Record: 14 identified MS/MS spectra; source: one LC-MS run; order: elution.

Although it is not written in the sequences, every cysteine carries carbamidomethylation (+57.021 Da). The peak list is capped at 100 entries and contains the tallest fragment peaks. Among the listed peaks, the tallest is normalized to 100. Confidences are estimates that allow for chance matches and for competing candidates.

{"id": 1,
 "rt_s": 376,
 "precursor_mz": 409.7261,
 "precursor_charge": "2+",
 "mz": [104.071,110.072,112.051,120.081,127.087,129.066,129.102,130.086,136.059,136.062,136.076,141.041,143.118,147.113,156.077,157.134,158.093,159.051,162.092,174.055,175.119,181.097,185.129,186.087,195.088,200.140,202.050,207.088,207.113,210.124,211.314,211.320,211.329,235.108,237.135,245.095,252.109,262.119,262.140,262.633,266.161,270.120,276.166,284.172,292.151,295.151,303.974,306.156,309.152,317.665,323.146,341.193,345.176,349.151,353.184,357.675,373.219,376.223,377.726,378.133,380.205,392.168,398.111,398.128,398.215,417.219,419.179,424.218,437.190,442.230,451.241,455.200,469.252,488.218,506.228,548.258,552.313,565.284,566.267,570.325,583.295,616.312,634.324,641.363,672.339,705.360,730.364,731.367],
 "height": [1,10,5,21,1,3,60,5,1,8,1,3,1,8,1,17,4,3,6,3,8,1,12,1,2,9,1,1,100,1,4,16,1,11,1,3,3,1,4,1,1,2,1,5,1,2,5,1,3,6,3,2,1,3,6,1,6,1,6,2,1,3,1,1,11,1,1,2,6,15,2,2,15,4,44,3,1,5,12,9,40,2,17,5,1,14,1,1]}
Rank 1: LAKPM[+15.9949]DK
Estimated probability: 0.98
Intensity explained: 38%
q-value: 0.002
Peaks accounted for: 129.10 is y1-H2O, 130.09 is y1-NH3, 147.11 is y1, 157.13 is a2, 185.13 is b2, 262.14 is y2, 309.15 is y5-NH3^2, 317.67 is y5^2, 345.18 is y3-CH4SO, 353.18 is y6^2, 377.73 is p-CH4SO^2, 442.23 is y4-CH4SO, 488.22 is y4-H2O, 506.23 is y4, 570.33 is y5-CH4SO, 616.31 is y5-H2O, 634.32 is y5, 641.36 is y6-CH4SO, 672.34 is b6, 705.36 is y6
Further peaks fit a co-eluting peptide: SFNAGGHK, charge 2, m/z 409.20; its peaks: 235.11 is b2, 284.17 is y2, 341.19 is y3, 349.15 is b3, 398.22 is y4, 469.25 is y5, 583.30 is y6, 730.36 is y7

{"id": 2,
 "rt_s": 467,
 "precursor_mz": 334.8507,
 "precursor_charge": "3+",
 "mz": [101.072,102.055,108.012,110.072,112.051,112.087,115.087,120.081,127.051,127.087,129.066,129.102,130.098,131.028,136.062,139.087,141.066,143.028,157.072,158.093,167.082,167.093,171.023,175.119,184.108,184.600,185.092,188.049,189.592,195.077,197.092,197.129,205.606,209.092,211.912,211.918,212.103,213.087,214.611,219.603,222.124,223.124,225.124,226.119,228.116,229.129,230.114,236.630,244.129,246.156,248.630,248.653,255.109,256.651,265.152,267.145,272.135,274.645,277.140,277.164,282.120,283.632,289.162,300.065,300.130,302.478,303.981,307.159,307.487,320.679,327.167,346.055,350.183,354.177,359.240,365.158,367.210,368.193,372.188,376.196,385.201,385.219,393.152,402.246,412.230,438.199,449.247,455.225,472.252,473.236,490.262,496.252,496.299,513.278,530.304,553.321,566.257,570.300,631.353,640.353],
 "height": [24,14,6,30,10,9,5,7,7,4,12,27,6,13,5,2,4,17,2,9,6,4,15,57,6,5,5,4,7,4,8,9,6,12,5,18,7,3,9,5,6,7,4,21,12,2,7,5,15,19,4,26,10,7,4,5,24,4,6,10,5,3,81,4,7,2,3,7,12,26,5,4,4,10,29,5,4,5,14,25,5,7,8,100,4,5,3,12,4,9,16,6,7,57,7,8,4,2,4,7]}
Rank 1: DKQTQLNR
Estimated probability: 0.99
Intensity explained: 41%
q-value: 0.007
Peaks accounted for: 101.07 is imm(Q), 112.09 is imm(R-NH3), 158.09 is y1-NH3, 175.12 is y1, 226.12 is b2-H2O, 228.12 is b4-H2O^2, 244.13 is b2, 272.14 is y2-NH3, 289.16 is y2, 354.18 is b3-H2O, 372.19 is b3, 385.22 is y3-NH3, 402.25 is y3, 455.23 is b4-H2O, 473.24 is b4, 513.28 is y4-NH3, 530.30 is y4, 631.35 is y5

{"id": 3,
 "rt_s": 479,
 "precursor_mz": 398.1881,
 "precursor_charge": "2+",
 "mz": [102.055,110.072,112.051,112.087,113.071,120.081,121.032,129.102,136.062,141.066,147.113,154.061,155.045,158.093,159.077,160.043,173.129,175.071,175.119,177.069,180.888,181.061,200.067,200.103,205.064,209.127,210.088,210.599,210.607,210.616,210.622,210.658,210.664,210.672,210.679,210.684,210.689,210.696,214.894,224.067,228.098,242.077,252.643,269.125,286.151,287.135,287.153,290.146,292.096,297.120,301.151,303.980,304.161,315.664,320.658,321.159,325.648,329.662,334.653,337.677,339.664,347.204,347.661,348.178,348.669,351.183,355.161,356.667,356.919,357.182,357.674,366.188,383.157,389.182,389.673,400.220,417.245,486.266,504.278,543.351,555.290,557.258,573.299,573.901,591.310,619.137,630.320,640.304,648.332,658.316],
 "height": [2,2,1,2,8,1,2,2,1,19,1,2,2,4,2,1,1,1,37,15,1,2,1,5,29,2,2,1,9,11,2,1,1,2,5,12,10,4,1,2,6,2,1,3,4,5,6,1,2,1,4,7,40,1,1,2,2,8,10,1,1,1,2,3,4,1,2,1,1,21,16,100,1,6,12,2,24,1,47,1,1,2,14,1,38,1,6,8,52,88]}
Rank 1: M[+15.9949]GSSIER
Estimated probability: 0.98
Intensity explained: 61%
Peaks accounted for: 102.06 is imm(E), 112.09 is imm(R-NH3), 141.07 is b2-CH4SO, 158.09 is y1-NH3, 175.07 is SS internal, 175.12 is y1, 177.07 is a2, 205.06 is b2, 228.10 is b3-CH4SO, 252.64 is y4^2, 286.15 is y2-H2O, 287.14 is y2-NH3, 287.15 is y5-H2O^2, 292.10 is b3, 304.16 is y2, 315.66 is y6-H2O^2, 366.19 is p-CH4SO^2, 389.18 is p-H2O^2, 389.67 is p-NH3^2, 400.22 is y3-NH3, 417.25 is y3, 486.27 is y4-H2O, 504.28 is y4, 557.26 is b6-CH4SO, 573.30 is y5-H2O, 591.31 is y5, 630.32 is y6-H2O, 648.33 is y6

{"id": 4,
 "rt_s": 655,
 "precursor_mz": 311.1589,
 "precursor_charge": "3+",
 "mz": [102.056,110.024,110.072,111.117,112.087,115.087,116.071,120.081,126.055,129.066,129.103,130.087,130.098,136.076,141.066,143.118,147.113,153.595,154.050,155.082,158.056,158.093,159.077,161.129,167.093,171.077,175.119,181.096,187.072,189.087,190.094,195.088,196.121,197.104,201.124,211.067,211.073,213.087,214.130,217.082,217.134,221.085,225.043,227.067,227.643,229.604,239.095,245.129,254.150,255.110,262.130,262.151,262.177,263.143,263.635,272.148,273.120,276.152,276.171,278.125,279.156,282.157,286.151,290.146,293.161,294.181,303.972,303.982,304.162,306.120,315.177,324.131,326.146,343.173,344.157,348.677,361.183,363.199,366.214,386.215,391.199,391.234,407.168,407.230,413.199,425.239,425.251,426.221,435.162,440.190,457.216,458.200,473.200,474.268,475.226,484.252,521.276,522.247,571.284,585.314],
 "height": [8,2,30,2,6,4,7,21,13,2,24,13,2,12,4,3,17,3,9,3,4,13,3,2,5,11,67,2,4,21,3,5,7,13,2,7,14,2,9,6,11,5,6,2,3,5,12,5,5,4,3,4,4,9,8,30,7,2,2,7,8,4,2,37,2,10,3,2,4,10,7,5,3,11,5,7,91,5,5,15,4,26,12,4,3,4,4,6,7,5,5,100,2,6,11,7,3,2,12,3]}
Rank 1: GREDIADR
Estimated probability: 0.99
Intensity explained: 43%
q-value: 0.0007
Peaks accounted for: 102.06 is imm(E), 112.09 is imm(R-NH3), 158.09 is y1-NH3, 159.08 is AD-CO internal, 175.12 is y1, 181.10 is y3^2, 187.07 is AD internal, 196.12 is b2-H2O, 197.10 is b2-NH3, 214.13 is b2, 229.60 is b4^2, 273.12 is y2-NH3, 286.15 is RE internal, 290.15 is y2, 315.18 is a3, 326.15 is b3-NH3, 343.17 is b3, 344.16 is y3-NH3, 361.18 is y3, 440.19 is b4-H2O, 458.20 is b4, 474.27 is y4, 571.28 is b5

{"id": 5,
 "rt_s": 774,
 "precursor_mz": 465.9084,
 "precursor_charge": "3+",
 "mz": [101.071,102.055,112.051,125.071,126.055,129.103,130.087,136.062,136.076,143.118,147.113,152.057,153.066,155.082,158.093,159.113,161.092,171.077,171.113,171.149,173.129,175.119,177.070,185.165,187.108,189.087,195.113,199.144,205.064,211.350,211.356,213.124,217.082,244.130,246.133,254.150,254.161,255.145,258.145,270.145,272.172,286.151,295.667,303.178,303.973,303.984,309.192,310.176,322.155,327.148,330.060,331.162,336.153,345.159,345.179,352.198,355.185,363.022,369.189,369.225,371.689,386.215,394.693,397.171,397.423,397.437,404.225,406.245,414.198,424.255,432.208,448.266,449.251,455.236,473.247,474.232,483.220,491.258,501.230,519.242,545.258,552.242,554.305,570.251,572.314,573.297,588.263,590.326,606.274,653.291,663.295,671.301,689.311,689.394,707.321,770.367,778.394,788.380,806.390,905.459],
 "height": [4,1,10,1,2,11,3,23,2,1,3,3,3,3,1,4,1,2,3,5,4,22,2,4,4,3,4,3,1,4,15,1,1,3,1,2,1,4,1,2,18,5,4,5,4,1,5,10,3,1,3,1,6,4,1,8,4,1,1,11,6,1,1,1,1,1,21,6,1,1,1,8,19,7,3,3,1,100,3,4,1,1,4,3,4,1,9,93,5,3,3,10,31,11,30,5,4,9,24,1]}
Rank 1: KDTSSSTVVSTQR
Estimated probability: 0.99
Intensity explained: 61%
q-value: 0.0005
Peaks accounted for: 101.07 is imm(Q), 158.09 is y1-NH3, 159.11 is VS-CO internal, 161.09 is TS-CO internal, 171.08 is TS-H2O internal, 171.15 is VV-CO internal, 175.12 is y1, 187.11 is VS internal, 189.09 is TS internal, 199.14 is VV internal, 217.08 is DT internal, 244.13 is b2, 246.13 is y4^2, 286.15 is y2-NH3, 295.67 is y5^2, 303.18 is y2, 345.16 is b7-H2O^2, 345.18 is b3, 386.22 is y3-H2O, 394.69 is b8-H2O^2, 404.23 is y3, 414.20 is b4-H2O, 432.21 is b4, 473.25 is y4-H2O, 474.23 is y4-NH3, 491.26 is y4, 501.23 is b5-H2O, 519.24 is b5, 572.31 is y5-H2O, 573.30 is y5-NH3, 588.26 is b6-H2O, 590.33 is y5, 606.27 is b6, 689.31 is b7-H2O, 689.39 is y6, 707.32 is b7, 778.39 is a8, 788.38 is b8-H2O, 806.39 is b8, 905.46 is b9

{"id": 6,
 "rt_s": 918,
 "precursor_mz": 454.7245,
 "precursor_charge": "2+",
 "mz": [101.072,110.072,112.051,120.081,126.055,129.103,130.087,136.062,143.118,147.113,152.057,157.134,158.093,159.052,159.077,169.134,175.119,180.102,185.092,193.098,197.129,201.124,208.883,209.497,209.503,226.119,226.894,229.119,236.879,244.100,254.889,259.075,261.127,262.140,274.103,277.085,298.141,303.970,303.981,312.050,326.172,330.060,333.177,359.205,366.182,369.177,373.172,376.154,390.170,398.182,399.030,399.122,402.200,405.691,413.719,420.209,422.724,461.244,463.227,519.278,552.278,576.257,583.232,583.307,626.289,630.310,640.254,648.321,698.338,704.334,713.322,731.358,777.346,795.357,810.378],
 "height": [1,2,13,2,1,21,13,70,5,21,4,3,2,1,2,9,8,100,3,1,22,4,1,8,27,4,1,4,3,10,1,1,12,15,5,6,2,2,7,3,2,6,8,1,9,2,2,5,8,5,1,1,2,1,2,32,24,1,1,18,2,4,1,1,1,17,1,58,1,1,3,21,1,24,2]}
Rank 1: LM[+15.9949]EVSADK
Estimated probability: 0.99
Intensity explained: 50%
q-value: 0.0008
Peaks accounted for: 129.10 is y1-H2O, 130.09 is y1-NH3, 147.11 is y1, 197.13 is b2-CH4SO, 261.13 is b2, 262.14 is y2, 274.10 is SAD internal, 326.17 is b3-CH4SO, 333.18 is y3, 366.18 is y7-CH4SO^2, 373.17 is VSAD internal, 376.15 is M[+15.9949]EV internal, 390.17 is b3, 398.18 is y7^2, 402.20 is y4-H2O, 420.21 is y4, 422.72 is p-CH4SO^2, 519.28 is y5, 583.31 is b6-CH4SO, 630.31 is y6-H2O, 648.32 is y6, 698.34 is b7-CH4SO, 731.36 is y7-CH4SO, 777.35 is y7-H2O, 795.36 is y7

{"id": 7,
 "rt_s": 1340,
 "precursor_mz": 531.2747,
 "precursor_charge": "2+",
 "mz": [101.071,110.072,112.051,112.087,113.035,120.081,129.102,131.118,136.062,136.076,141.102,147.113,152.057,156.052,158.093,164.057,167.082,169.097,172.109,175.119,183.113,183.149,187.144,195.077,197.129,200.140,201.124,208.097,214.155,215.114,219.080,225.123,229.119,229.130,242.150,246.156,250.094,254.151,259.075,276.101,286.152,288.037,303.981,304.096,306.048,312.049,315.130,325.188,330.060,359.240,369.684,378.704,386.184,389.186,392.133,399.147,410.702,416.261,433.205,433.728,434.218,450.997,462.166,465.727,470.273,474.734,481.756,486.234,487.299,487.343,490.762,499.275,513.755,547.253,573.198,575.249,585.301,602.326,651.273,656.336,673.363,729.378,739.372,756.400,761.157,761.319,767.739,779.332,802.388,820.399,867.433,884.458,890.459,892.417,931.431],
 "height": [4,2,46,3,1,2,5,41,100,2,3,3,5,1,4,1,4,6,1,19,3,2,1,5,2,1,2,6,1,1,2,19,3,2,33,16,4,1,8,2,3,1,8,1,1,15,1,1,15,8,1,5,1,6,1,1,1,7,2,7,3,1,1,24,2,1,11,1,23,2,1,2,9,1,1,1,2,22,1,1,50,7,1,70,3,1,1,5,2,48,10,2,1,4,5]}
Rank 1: LQM[+15.9949]ADQIAR
Estimated probability: 0.99
Intensity explained: 49%
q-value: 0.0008
Peaks accounted for: 101.07 is imm(Q), 112.09 is imm(R-NH3), 158.09 is y1-NH3, 175.12 is y1, 214.16 is a2, 225.12 is b2-NH3, 229.13 is y2-NH3, 242.15 is b2, 246.16 is y2, 315.13 is ADQ internal, 325.19 is b3-CH4SO, 359.24 is y3, 378.70 is y7-CH4SO^2, 389.19 is b3, 410.70 is y7^2, 462.17 is QM[+15.9949]AD internal, 465.73 is y8-H2O^2, 470.27 is y4-NH3, 474.73 is y8^2, 487.30 is y4, 499.28 is p-CH4SO^2, 547.25 is a5, 575.25 is b5, 585.30 is y5-NH3, 602.33 is y5, 656.34 is y6-NH3, 673.36 is y6, 756.40 is y7-CH4SO, 802.39 is y7-H2O, 820.40 is y7, 884.46 is y8-CH4SO, 931.43 is y8-NH3

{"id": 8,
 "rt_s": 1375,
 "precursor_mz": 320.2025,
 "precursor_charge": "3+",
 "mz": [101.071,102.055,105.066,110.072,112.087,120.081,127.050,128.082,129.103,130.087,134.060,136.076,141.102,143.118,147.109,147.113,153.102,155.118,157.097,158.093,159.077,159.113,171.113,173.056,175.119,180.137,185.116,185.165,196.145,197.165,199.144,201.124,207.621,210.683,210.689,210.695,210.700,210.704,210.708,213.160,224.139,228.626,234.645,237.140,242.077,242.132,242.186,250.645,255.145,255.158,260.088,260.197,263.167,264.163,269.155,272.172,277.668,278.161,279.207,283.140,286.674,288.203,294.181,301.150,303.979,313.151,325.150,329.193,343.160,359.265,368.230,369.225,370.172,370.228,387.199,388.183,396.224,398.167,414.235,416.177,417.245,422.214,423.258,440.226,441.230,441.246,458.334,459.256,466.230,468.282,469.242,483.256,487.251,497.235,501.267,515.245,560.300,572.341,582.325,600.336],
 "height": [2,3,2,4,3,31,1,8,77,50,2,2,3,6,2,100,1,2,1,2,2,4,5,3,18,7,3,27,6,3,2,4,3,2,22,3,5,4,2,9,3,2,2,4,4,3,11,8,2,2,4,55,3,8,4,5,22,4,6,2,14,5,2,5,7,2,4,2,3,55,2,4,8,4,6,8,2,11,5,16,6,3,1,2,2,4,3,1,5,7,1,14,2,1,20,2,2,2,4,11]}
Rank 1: LKGDSVVLK
Estimated probability: 0.98
Intensity explained: 58%
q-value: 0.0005
Peaks accounted for: 129.10 is y1-H2O, 130.09 is y1-NH3, 141.10 is b3-H2O^2, 147.11 is y1, 173.06 is GD internal, 180.14 is y3^2, 185.17 is VL-CO internal, 199.14 is VV internal, 207.62 is b4^2, 213.16 is VL internal, 242.08 is GDS-H2O internal, 242.13 is b5-H2O^2, 242.19 is b2, 260.09 is GDS internal, 260.20 is y2, 301.15 is KGD internal, 359.27 is y3, 388.18 is KGDS internal, 396.22 is b4-H2O, 414.24 is b4, 423.26 is y8^2, 458.33 is y4, 483.26 is b5-H2O, 501.27 is b5, 572.34 is a6, 582.33 is b6-H2O, 600.34 is b6

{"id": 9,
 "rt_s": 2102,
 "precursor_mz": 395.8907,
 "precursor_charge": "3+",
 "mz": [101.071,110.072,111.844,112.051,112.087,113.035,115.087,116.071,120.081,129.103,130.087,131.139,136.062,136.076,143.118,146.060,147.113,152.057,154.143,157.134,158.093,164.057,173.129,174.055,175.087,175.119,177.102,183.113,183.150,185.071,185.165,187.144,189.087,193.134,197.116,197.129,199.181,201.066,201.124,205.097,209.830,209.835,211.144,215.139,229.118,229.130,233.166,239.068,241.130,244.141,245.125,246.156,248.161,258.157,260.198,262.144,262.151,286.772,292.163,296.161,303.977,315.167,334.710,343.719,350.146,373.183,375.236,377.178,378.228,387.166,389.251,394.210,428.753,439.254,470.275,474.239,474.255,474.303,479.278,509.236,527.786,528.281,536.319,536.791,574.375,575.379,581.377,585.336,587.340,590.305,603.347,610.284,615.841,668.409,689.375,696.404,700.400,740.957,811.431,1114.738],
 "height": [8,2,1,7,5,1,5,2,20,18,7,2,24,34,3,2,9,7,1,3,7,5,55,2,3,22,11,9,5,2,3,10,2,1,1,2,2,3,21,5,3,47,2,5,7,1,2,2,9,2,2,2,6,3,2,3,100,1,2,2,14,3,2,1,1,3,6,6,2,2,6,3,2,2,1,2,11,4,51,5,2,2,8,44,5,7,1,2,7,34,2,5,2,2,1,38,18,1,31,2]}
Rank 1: LDTRPILDSR
Estimated probability: 0.99
Intensity explained: 39%
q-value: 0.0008
Peaks accounted for: 112.09 is imm(R-NH3), 158.09 is y1-NH3, 175.12 is y1, 201.12 is a2, 229.12 is b2, 244.14 is y2-H2O, 245.13 is y2-NH3, 262.15 is y2, 292.16 is b5^2, 373.18 is DTR internal, 377.18 is y3, 428.75 is y7^2, 439.25 is PILD internal, 470.28 is y8-H2O^2, 479.28 is y8^2, 527.79 is y9-H2O^2, 528.28 is y9-NH3^2, 536.79 is y9^2, 585.34 is y5-H2O, 603.35 is y5, 668.41 is a6, 696.40 is b6, 700.40 is y6

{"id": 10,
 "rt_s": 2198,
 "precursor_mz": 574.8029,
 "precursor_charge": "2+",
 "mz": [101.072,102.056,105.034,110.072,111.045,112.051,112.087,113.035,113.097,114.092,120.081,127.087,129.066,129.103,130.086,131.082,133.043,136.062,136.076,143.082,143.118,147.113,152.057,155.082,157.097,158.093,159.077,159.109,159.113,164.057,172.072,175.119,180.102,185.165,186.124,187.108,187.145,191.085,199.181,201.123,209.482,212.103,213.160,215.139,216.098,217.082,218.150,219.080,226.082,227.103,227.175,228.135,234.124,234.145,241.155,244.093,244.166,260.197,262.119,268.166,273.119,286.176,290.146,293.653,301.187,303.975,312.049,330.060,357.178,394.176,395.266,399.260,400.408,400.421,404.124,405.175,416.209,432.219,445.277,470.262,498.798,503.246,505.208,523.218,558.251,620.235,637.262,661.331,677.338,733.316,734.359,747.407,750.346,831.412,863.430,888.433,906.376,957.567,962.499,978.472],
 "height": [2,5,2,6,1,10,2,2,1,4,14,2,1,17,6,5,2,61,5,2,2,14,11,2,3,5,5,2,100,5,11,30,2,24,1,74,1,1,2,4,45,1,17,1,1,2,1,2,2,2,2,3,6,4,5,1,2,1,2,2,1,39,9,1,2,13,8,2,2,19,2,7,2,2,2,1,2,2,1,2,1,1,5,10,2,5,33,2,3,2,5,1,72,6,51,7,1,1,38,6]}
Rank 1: SVVLLNECSK
Estimated probability: 0.99
Intensity explained: 61%
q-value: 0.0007
Peaks accounted for: 102.06 is imm(E), 129.10 is y1-H2O, 130.09 is y1-NH3, 133.04 is imm(C(cam)), 147.11 is y1, 159.11 is a2, 185.17 is VL-CO internal, 187.11 is b2, 199.18 is LL-CO internal, 213.16 is VL internal, 216.10 is NE-CO internal, 226.08 is NE-H2O internal, 227.18 is LL internal, 228.14 is LN internal, 234.15 is y2, 244.09 is NE internal, 268.17 is b3-H2O, 286.18 is b3, 357.18 is LNE internal, 394.18 is y3, 399.26 is b4, 404.12 is NEC internal, 432.22 is y7^2, 470.26 is LLNE internal, 505.21 is y4-H2O, 523.22 is y4, 620.24 is y5-NH3, 637.26 is y5, 733.32 is y6-NH3, 750.35 is y6, 863.43 is y7, 962.50 is y8

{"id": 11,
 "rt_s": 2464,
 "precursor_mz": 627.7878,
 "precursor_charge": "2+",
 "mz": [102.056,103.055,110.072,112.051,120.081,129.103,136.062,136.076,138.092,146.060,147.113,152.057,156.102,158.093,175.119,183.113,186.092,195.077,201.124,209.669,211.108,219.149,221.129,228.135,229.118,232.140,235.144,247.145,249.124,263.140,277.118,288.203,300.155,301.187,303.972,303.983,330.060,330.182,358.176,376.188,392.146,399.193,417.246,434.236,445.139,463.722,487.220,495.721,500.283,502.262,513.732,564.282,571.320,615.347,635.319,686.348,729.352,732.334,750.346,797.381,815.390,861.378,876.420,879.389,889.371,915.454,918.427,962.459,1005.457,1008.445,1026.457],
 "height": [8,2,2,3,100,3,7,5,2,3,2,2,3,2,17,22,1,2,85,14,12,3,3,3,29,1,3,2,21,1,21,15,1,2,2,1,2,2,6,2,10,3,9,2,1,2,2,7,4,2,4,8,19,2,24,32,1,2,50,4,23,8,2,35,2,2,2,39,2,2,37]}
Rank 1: EVFEDAM[+15.9949]EIR
Estimated probability: 0.99
Intensity explained: 83%
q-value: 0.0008
Peaks accounted for: 102.06 is a1, 120.08 is imm(F), 158.09 is y1-NH3, 175.12 is y1, 201.12 is a2, 211.11 is b2-H2O, 219.15 is VF-CO internal, 229.12 is b2, 247.15 is VF internal, 249.12 is FE-CO internal, 277.12 is FE internal, 288.20 is y2, 358.18 is b3-H2O, 376.19 is b3, 392.15 is FED internal, 417.25 is y3, 487.22 is b4-H2O, 500.28 is y4-CH4SO, 513.73 is y8^2, 564.28 is y4, 571.32 is y5-CH4SO, 635.32 is y5, 686.35 is y6-CH4SO, 732.33 is y6-H2O, 750.35 is y6, 815.39 is y7-CH4SO, 861.38 is y7-H2O, 879.39 is y7, 962.46 is y8-CH4SO, 1008.45 is y8-H2O, 1026.46 is y8

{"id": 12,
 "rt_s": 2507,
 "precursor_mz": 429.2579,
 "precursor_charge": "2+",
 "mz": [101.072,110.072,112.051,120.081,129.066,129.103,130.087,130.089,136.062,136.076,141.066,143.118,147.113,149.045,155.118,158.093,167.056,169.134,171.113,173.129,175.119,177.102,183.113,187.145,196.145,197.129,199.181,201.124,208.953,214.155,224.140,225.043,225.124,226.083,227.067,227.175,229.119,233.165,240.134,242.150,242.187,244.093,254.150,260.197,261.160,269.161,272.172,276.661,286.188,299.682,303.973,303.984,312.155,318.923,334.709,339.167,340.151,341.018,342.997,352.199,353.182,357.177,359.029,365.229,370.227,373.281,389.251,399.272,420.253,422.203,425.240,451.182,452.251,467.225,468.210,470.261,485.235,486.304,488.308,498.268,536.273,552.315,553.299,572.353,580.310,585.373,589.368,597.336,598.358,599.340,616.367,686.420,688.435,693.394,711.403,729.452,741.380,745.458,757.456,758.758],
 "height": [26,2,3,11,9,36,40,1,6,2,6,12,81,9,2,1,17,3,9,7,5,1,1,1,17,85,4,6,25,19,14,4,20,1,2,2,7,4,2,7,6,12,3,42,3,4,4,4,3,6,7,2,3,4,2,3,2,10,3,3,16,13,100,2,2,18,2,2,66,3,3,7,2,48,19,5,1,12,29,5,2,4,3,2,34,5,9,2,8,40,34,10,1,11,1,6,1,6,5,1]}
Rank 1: QLQDILK
Estimated probability: 0.99
Intensity explained: 58%
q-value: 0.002
Peaks accounted for: 101.07 is a1, 129.10 is y1-H2O, 130.09 is y1-NH3, 147.11 is y1, 199.18 is IL-CO internal, 201.12 is DI-CO internal, 214.16 is a2, 224.14 is b2-H2O, 225.12 is b2-NH3, 227.18 is IL internal, 229.12 is DI internal, 242.15 is b2, 242.19 is y2-H2O, 244.09 is QD internal, 260.20 is y2, 299.68 is y5-H2O^2, 352.20 is b3-H2O, 353.18 is b3-NH3, 357.18 is LQD internal, 365.23 is y6^2, 373.28 is y3, 420.25 is p-H2O^2, 467.23 is b4-H2O, 468.21 is b4-NH3, 470.26 is LQDI internal, 485.24 is b4, 488.31 is y4, 580.31 is b5-H2O, 598.36 is y5-H2O, 599.34 is y5-NH3, 616.37 is y5, 693.39 is b6-H2O, 711.40 is b6, 729.45 is y6

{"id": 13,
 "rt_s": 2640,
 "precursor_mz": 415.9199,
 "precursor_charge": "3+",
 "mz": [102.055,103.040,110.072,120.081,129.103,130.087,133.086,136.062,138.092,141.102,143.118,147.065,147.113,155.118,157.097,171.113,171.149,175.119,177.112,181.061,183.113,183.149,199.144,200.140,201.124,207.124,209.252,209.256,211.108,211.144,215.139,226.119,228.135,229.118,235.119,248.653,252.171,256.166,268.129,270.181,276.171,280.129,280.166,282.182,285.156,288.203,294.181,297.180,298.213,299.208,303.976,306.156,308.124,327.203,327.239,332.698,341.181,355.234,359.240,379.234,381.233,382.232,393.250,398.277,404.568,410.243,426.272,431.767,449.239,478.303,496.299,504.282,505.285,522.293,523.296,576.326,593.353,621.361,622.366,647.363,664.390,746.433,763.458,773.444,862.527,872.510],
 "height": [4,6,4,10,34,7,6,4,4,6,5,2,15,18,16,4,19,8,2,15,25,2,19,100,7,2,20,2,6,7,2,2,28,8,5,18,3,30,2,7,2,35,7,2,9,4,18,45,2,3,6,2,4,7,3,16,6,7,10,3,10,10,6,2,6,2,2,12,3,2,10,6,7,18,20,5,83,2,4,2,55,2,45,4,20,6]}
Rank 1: NLGVVVAPHALR
Estimated probability: 0.99
Intensity explained: 64%
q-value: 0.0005
Peaks accounted for: 110.07 is imm(H), 129.10 is GV-CO internal, 143.12 is LG-CO internal, 157.10 is GV internal, 171.11 is LG internal, 171.15 is VV-CO internal, 175.12 is y1, 199.14 is VV internal, 200.14 is a2, 207.12 is PH-CO internal, 211.11 is b2-NH3, 228.14 is b2, 235.12 is PH internal, 248.65 is y4^2, 256.17 is GVV internal, 268.13 is b3-NH3, 270.18 is LGV internal, 285.16 is b3, 288.20 is y2, 297.18 is y5^2, 298.21 is VVV internal, 306.16 is APH internal, 332.70 is y6^2, 355.23 is GVVV internal, 359.24 is y3, 382.23 is y7^2, 410.24 is p-NH3^3, 431.77 is y8^2, 496.30 is y4, 576.33 is y5-NH3, 593.35 is y5, 647.36 is y6-NH3, 664.39 is y6, 746.43 is y7-NH3, 763.46 is y7, 862.53 is y8

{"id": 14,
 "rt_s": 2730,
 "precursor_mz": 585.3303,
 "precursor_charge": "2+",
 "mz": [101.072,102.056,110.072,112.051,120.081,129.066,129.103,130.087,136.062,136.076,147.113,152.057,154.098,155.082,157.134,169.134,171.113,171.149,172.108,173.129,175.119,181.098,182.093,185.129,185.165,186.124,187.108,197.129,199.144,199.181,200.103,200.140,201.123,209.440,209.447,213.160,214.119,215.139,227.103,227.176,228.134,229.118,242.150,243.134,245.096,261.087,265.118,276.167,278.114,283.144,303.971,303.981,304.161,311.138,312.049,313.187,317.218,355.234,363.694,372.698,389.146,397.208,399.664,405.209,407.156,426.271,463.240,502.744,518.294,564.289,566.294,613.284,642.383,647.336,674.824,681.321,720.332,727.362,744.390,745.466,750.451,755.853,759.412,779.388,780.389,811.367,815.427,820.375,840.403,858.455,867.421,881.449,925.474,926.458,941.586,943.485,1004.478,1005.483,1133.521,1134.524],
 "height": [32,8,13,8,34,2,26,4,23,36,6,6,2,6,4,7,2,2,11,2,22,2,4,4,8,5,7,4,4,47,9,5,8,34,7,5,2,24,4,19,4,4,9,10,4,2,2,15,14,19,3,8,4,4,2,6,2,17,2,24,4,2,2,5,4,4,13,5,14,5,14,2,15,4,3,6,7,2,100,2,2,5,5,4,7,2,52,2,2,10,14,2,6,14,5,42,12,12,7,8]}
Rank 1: LLQAPELETR
Estimated probability: 0.99
Intensity explained: 43%
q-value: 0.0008
Peaks accounted for: 101.07 is imm(Q), 102.06 is imm(E), 175.12 is y1, 199.18 is a2, 227.18 is b2, 276.17 is y2, 313.19 is LQA internal, 355.23 is b3, 363.69 is y6-H2O^2, 372.70 is y6^2, 405.21 is y3, 426.27 is b4, 463.24 is y8-H2O^2, 518.29 is y4, 647.34 is y5, 727.36 is y6-NH3, 744.39 is y6, 815.43 is y7, 925.47 is y8-H2O, 926.46 is y8-NH3, 943.49 is y8
Further peaks fit a co-eluting peptide: IEYNVEHSVDYVER, charge 3, m/z 584.61; its peaks: 243.13 is b2, 304.16 is y2, 566.29 is y4, 681.32 is y5, 780.39 is y6, 867.42 is y7, 1004.48 is y8, 1133.52 is y9

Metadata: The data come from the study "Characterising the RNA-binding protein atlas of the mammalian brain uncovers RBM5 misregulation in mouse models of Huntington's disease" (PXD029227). The material is from Mus musculus. Digestion was done with trypsin. The data were collected using HCD fragmentation.